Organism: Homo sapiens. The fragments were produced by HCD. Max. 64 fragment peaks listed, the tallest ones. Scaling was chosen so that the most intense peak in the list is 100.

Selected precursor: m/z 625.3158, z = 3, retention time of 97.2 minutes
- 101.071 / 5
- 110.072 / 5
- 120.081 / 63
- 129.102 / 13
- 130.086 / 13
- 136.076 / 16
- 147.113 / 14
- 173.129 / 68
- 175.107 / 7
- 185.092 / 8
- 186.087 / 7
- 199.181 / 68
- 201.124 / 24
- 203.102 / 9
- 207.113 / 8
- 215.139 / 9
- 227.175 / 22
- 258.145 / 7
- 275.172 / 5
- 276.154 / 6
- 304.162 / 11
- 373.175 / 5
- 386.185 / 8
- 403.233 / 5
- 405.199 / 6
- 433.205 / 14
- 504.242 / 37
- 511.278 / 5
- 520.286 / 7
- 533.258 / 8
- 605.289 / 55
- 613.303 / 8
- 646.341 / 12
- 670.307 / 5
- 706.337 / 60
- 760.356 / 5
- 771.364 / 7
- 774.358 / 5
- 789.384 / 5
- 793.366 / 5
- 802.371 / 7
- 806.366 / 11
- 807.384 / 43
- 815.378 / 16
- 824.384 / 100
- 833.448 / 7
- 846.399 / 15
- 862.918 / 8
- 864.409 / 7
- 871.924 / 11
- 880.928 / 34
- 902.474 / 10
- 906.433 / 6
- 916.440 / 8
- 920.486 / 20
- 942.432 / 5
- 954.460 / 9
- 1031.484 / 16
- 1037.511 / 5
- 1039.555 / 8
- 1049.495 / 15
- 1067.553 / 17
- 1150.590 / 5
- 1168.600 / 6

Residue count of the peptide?
Its length is 16 residues.

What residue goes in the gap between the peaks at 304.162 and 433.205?
The gap equals 129.043 and corresponds to glutamate (E), which has a residue mass of 129.043.

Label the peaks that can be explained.
y2+ 304.16
y3+ 433.21
y4+ 504.24
y5+ 605.29
y6+ 706.34
y7+ 807.38
y8+ 954.46
y14++ 824.38
y15++ 880.93
b2+ 227.18
b7+ 833.45
b8+ 920.49
b9+ 1067.55
b10+ 1168.60
y14-H2O++ 815.38
y15-H2O++ 871.92
b8-H2O+ 902.47
b10-H2O+ 1150.59
a2+ 199.18
a9+ 1039.56
TT-CO internal 175.11
TT-H2O internal 185.09
TT internal 203.10
LT internal 215.14
imm. F 120.08
imm. Y 136.08

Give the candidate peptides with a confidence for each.
ILTERGYSFTTTAERE
ID confidence: 0.99

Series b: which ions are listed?
b2, b7, b8, b9 and b10.